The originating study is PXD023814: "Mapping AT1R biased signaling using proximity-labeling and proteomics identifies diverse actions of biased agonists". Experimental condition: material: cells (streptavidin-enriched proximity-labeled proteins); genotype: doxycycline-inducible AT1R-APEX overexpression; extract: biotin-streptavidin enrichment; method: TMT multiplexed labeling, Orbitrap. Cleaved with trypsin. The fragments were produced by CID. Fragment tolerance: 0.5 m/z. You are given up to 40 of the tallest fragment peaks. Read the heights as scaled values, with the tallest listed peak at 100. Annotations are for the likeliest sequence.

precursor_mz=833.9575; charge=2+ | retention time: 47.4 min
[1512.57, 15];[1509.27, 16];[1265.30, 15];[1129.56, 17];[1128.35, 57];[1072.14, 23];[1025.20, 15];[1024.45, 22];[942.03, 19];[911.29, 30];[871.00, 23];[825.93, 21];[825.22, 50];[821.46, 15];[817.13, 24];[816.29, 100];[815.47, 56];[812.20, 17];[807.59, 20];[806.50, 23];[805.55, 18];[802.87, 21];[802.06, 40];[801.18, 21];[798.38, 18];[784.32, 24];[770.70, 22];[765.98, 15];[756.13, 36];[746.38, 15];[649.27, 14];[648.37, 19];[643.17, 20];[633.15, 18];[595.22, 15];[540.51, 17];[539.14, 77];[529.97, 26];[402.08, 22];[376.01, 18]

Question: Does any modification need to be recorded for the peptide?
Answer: Yes, it bears a TMT 6/10/11-plex tag on the N-terminus and a TMT 6/10/11-plex tag on K10.

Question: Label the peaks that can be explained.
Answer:
y1: 376.01
b2: 402.08
b3: 529.97
y2: 539.14
y8^2: 633.15
b4: 643.17
b5: 756.13
prec-H2O^2: 825.22
y5: 911.29
y6: 1024.45
b8: 1128.35

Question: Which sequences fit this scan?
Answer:
1. [+229.1629]-GDQLLQEDYK[+229.1629] [high]

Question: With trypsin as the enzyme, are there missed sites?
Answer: No missed cleavages.

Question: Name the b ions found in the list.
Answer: b2, b3, b4, b5 and b8.

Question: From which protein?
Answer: Flap endonuclease GEN homolog 1 (GEN1, Q17RS7), residues 740 to 749.

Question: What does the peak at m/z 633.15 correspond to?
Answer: m/z 633.15, ion y8^2, the last 8 residues (QLLQEDYK), charge 2+.